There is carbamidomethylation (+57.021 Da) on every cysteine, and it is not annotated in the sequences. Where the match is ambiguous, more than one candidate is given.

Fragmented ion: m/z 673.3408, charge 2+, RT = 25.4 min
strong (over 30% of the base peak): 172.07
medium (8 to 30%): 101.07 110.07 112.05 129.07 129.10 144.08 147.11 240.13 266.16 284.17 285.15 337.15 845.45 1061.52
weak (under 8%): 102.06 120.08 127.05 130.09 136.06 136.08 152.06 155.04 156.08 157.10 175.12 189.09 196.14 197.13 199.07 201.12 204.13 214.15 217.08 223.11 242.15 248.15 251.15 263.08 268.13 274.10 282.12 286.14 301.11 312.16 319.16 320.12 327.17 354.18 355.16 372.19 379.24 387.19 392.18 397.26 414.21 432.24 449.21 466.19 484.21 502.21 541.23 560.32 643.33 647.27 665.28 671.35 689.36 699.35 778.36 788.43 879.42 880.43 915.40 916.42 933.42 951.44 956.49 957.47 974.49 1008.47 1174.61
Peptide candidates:
- (carb)-QISEGVEYIHK: 0.99
Theoretical neutral mass: 1344.6674 Da
Error: -0.2 ppm
Explained intensity: 70%
Source protein: Myosin light chain kinase, smooth muscle (MYLK, Q15746)
Observed mass: 1344.667 Da
Order not shown by the fragments: none
Fragment assignments: 101.07 [Q immonium] | 102.06 [E immonium] | 110.07 [H immonium] | 129.10 [y1-H2O] | 130.09 [y1-NH3] | 136.08 [Y immonium] | 144.08 [a1] | 147.11 [y1] | 157.10 [int(GV)] | 172.07 [b1] | 189.09 [int(SE-CO)] | 199.07 [int(SE-H2O)] | 201.12 [int(IS)] | 217.08 [int(SE)] | 251.15 [int(IH)] | 266.16 [y2-H2O] | 268.13 [b2-NH3] | 274.10 [int(SEG)] | 284.17 [y2] | 285.15 [b2] | 286.14 [int(EGV)] | 354.18 [b3-H2O] | 355.16 [b3-NH3] | 372.19 [b3] | 379.24 [y3-H2O] | 392.18 [int(VEY)] | 397.26 [y3] | 414.21 [int(YIH)] | 484.21 [b4-NH3] | 541.23 [b5-NH3] | 560.32 [y4] | 671.35 [y5-H2O] | 689.36 [y5] | 788.43 [y6] | 845.45 [y7] | 957.47 [y8-NH3] | 974.49 [y8] | 1061.52 [y9] | 1174.61 [y10]

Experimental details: Organism: Homo sapiens. Sample details: material: lung tissue; clinical group: adjacent non-tumor lung; method: label-free LC-MS/MS, Q Exactive, basic reversed-phase fractionation; fraction: bRPLC fraction 05. The proteins had been digested by trypsin. Peptides were fragmented with HCD.